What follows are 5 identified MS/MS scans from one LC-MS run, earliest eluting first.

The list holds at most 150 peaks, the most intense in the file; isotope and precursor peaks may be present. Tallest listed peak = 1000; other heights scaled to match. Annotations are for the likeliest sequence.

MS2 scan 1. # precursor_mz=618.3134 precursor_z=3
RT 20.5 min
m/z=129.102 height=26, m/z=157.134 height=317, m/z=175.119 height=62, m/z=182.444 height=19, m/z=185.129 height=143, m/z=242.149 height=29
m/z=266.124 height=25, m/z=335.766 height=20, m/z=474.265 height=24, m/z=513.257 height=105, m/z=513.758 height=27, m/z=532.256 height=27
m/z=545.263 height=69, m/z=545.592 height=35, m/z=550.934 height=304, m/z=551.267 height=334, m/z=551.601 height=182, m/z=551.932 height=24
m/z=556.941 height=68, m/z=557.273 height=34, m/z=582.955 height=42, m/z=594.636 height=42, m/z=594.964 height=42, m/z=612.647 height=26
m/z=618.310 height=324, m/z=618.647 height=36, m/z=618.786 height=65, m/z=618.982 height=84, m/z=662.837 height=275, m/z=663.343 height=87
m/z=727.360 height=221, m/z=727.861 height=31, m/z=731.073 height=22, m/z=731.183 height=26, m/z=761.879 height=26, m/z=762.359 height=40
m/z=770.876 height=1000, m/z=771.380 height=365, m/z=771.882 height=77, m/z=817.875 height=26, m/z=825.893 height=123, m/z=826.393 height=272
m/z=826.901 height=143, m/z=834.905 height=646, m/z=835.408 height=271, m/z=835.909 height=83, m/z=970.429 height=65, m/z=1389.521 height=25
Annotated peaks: 175.119: y1, 474.265: y4, 513.257: y8(2+), 662.837: y10(2+), 727.360: y11(2+), 770.876: y12(2+), 834.905: y13(2+), 556.941: y13(3+), 594.636: y14(3+), 185.129: b2, 762.359: y12-NH3(2+), 825.893: y13-H2O(2+), 826.393: y13-NH3(2+), 157.134: a2, 618.310: prec(3+), 242.149: int LQ, 513.758: y8(2+) 13C, 557.273: y13(3+) 13C, 618.647: prec(3+) 13C, 663.343: y10(2+) 13C, 727.861: y11(2+) 13C, 771.380: y12(2+) 13C, 771.882: y12(2+) 13C2, 826.901: y13-NH3(2+) 13C, 835.408: y13(2+) 13C, 835.909: y13(2+) 13C2
Candidate peptides:
1. ALQSEGK[GG]HREEEAVR: very strong

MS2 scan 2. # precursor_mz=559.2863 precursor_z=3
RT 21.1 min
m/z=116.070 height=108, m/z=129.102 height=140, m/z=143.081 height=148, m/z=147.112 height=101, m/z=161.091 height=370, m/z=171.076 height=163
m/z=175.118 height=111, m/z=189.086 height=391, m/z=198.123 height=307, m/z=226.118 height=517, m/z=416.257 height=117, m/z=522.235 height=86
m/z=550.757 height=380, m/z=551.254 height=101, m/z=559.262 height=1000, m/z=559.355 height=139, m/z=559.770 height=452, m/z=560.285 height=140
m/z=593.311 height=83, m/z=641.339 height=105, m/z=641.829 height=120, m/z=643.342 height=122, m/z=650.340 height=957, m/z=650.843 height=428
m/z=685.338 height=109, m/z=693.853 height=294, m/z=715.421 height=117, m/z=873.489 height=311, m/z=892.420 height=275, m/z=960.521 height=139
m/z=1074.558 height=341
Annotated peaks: 175.118: y1, 416.257: y3, 715.421: y5, 873.489: y7, 960.521: y8, 1074.558: y9, 650.340: y11(2+), 693.853: y12(2+), 189.086: b2, 641.339: y11-H2O(2+), 641.829: y11-NH3(2+), 685.338: y12-NH3(2+), 171.076: b2-H2O, 161.091: a2, 198.123: int PQ-CO, 226.118: int PQ, 650.843: y11(2+) 13C
Candidate peptides:
1. TSTSPQNSGTGK[GG]QLR: strong

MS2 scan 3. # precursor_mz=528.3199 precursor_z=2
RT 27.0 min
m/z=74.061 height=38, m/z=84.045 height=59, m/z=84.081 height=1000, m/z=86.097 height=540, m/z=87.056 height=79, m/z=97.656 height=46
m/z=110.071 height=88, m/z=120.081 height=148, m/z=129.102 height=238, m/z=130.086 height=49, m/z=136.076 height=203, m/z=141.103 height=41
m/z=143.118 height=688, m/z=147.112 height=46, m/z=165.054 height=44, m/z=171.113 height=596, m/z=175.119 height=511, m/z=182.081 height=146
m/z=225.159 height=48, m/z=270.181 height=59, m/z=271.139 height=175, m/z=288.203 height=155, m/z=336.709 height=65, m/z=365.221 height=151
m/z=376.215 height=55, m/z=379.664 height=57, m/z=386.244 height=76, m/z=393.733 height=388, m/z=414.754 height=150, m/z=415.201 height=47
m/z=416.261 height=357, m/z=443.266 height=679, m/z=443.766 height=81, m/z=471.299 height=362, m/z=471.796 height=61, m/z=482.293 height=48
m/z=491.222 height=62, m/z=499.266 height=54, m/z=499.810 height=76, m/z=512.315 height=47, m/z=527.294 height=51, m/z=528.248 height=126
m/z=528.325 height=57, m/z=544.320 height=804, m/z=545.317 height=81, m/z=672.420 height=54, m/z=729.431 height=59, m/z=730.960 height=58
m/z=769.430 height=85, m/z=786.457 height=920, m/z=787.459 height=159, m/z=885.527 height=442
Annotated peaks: 175.119: y1, 288.203: y2, 416.261: y3, 544.320: y4, 786.457: y5, 393.733: y5(2+), 885.527: y6, 443.266: y6(2+), 499.810: y7(2+), 171.113: b2, 270.181: b3, 512.315: b4, 769.430: y5-NH3, 143.118: a2, 499.266: int K[GG]QQ, 84.045: immonium Q-NH3, 86.097: immonium L/I, 443.766: y6(2+) 13C, 787.459: y5 13C
Candidate peptides:
1. GLVK[GG]QQIR: very strong

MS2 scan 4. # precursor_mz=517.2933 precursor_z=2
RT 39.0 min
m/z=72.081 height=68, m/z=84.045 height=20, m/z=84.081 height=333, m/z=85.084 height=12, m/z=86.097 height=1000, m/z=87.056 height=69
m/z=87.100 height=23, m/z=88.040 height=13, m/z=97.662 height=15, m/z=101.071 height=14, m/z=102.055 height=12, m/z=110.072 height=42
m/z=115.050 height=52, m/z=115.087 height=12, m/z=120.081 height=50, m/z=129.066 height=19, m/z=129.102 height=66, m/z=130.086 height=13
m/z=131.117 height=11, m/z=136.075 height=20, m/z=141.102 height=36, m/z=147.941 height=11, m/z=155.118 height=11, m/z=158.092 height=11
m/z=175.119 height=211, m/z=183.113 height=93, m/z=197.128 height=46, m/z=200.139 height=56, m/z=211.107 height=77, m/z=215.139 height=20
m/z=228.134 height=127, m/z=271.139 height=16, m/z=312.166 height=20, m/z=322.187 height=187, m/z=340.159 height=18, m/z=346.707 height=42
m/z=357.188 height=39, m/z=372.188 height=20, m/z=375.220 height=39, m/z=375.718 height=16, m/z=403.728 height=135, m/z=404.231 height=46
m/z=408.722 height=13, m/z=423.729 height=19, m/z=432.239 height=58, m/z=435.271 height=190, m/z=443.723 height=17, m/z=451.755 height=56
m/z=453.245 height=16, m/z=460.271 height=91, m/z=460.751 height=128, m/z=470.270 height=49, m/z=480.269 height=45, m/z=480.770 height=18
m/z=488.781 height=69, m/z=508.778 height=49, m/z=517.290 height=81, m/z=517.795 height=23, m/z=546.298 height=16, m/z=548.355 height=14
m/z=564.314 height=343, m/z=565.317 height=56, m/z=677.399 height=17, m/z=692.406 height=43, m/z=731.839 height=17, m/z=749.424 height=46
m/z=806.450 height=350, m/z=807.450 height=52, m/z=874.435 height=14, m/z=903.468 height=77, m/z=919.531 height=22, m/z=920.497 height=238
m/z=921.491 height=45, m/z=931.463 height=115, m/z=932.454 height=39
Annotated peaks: 175.119: y1, 322.187: y2, 435.271: y3, 564.314: y4, 806.450: y5, 403.728: y5(2+), 920.497: y6, 460.751: y6(2+), 228.134: b2, 470.270: b3, 158.092: y1-NH3, 546.298: y4-H2O, 903.468: y6-NH3, 211.107: b2-NH3, 453.245: b3-NH3, 200.139: a2, 508.778: prec-NH3(2+), 517.290: prec(2+), 357.188: int NK[GG], 372.188: int K[GG]E, 84.045: immonium E-H2O, 86.097: immonium L/I, 87.056: immonium N, 102.055: immonium E, 120.081: immonium F, 87.100: immonium L/I 13C, 404.231: y5(2+) 13C, 517.795: prec(2+) 13C, 565.317: y4 13C, 807.450: y5 13C
Candidate peptides:
1. LNK[GG]ELFR: very strong

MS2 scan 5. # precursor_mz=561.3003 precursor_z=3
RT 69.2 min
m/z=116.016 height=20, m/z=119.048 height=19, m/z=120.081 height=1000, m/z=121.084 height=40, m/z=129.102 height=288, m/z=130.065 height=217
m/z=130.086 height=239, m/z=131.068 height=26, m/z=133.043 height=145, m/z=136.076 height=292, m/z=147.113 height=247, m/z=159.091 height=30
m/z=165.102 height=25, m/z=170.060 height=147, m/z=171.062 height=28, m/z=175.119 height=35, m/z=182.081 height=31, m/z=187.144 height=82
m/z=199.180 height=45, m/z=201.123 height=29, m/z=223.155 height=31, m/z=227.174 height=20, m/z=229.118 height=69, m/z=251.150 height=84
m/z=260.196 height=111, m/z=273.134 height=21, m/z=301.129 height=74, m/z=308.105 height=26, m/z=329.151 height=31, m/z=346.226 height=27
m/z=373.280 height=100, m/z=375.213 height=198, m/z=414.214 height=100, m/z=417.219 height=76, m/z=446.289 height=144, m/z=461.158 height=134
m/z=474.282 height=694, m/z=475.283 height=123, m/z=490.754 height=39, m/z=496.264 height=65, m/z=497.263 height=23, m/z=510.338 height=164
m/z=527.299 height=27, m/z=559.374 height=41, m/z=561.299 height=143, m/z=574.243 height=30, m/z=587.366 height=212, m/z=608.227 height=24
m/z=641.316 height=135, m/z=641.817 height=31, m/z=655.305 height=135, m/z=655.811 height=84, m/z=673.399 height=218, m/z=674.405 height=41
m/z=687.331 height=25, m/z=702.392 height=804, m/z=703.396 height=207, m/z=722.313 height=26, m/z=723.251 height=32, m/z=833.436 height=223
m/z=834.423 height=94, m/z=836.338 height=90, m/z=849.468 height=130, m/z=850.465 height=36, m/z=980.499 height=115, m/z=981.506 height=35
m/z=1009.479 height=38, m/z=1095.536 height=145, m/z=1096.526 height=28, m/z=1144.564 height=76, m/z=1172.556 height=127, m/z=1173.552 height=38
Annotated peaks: 147.113: y1, 260.196: y2, 373.280: y3, 187.144: y3(2+), 510.338: y4, 673.399: y5, 833.436: y6, 417.219: y6(2+), 980.499: y7, 490.754: y7(2+), 1095.536: y8, 375.213: b3, 474.282: b4, 587.366: b5, 702.392: b6, 849.468: b7, 1172.556: b9, 655.305: b10(2+), 129.102: y1-H2O, 130.086: y1-NH3, 446.289: a4, 559.374: a5, 1144.564: a9, 561.299: prec(3+), 199.180: int LL-CO, 201.123: int LD-CO, 223.155: int HL-CO, 227.174: int LL, 229.118: int LD, 251.150: int HL, 273.134: int YH-CO, 301.129: int YH, 308.105: int FC[Carbamidomethyl], 414.214: int YHL, 461.158: int C[Carbamidomethyl]YH, 527.299: int YHLL, 574.243: int C[Carbamidomethyl]YHL, 608.227: int FC[Carbamidomethyl]YH, 120.081: immonium F, 133.043: immonium C(cam), 136.076: immonium Y, 121.084: immonium F 13C, 475.283: b4 13C, 655.811: b10(2+) 13C, 674.405: y5 13C, 703.396: b6 13C, 850.465: b7 13C, 981.506: y7 13C, 1173.552: b9 13C
Candidate peptides:
1. RFAVLDFC[Carbamidomethyl]YHLLK: very strong

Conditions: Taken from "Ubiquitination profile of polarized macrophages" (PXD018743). Organism(s): Mus musculus. Experimental condition: material: macrophages; treatment: lipopolysaccharide; extract: K-ε-GG ubiquitin remnant peptide enrichment. The digestion used trypsin. Run on Q Exactive, fragmented with HCD.